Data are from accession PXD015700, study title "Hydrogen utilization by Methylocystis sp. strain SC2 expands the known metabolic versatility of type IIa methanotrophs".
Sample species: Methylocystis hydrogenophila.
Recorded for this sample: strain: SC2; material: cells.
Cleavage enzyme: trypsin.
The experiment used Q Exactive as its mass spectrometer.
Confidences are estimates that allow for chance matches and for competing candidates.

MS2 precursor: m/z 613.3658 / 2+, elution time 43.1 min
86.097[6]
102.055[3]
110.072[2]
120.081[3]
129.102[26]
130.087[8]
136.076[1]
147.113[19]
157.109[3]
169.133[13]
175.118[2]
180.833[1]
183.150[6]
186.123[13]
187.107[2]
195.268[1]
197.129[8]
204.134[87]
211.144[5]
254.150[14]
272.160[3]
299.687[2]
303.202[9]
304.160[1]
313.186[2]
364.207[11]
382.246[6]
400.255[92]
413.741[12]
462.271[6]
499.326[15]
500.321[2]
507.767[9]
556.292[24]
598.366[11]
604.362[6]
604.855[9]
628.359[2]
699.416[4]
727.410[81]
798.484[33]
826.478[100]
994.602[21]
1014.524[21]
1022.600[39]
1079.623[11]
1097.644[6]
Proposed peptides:
1) RTGAIVEVPVGK (0.99)
Modifications: none
Formula: C54H96N16O16
Mass error: -1.6 ppm
Intensity explained: 88%
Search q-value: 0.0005
Protein: ATP synthase subunit alpha (atpA, A0A3G8M7C4)
Location: 90-101
What each peak is: 147.113 (y1+ +K) | 204.134 (y2+ +G) | 303.202 (y3+ +V) | 400.255 (y4+ +P) | 499.326 (y5+ +V) | 598.366 (b6+) | 299.687 (b6++) | 727.410 (b7+ +E) | 364.207 (b7++) | 826.478 (b8+ +V) | 413.741 (b8++) | 462.271 (b9++ +P) | 1022.600 (b10+ +V) | 1079.623 (b11+ +G) | 129.102 (y1-H2O+) | 130.087 (y1-NH3+) | 186.123 (y2-H2O+) | 187.107 (y2-NH3+) | 382.246 (y4-H2O+) | 699.416 (a7+) | 798.484 (a8+) | 994.602 (a10+) | 604.362 (prec-H2O++) | 604.855 (prec-NH3++) | 169.133 (internal VP-CO) | 197.129 (internal VP) | 254.150 (internal PVG) | 86.097 (imm. L/I) | 102.055 (imm. E)